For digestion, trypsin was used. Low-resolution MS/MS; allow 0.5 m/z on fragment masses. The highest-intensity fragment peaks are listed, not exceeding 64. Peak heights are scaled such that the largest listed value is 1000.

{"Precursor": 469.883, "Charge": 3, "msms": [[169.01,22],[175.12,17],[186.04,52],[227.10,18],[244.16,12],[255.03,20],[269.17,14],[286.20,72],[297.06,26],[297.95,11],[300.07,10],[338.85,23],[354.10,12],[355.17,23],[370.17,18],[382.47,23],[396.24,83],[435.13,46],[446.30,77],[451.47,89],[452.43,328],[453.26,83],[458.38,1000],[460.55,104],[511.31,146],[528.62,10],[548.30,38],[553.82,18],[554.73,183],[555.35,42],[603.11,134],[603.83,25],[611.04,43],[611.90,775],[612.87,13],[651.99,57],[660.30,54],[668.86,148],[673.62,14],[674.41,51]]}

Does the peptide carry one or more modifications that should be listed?
The answer is no.

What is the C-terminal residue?
Lysine, i.e. K.

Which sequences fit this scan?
{"ANNSTEDKASQDK": "99%"}

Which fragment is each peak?
169.01 → b2-NH3
186.04 → b2
338.85 → y6^2
396.24 → y7^2
460.55 → y8^2
511.31 → y9^2
548.30 → y5
554.73 → y10^2
603.11 → y11-H2O^2 or y11-NH3^2
611.90 → y11^2
668.86 → y12^2

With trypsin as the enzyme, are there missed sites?
1 missed, following K8.